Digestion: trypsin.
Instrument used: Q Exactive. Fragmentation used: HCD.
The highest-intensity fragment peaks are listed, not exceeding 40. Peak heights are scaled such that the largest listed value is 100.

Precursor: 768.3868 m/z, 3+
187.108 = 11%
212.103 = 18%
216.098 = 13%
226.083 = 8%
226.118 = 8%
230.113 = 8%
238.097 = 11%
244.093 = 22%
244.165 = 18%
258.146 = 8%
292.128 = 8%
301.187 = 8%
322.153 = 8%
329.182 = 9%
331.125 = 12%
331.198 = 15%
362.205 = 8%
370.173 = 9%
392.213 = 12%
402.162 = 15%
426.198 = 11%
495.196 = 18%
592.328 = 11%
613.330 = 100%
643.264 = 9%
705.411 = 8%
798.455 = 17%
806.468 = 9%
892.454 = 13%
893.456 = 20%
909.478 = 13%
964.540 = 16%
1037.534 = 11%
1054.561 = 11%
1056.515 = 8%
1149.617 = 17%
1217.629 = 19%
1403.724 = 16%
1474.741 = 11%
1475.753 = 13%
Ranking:
1. ASQDVGTAVAWYQQK(+57.02)PGQSPK, 40%
Annotation:
| m/z | ion |
|---|---|
| 613.330 | y6 |
| 244.093 | int(QD) |
| 893.456 | y16-NH3^2+ |
| 1217.629 | y10 |
| 212.103 | int(GTA-H2O) |
| 244.165 | y2 |
| 798.455 | y7 |
| 1403.724 | y11 |
| 331.198 | y3 |
| 402.162 | b4 |
| 216.098 | int(SQ) |
| 1475.753 | y12 13C |
| 909.478 | y8-NH3 |
| 331.125 | int(SQD) |
| 1054.561 | y9 |
| 1474.741 | y12 |
| 1037.534 | y9-NH3 |
| 370.173 | int(PGQS) |
| 329.182 | int(VGTA) |
| 230.113 | int(GTA) |
| 258.146 | int(VGT) |
| 292.128 | int(YQ) |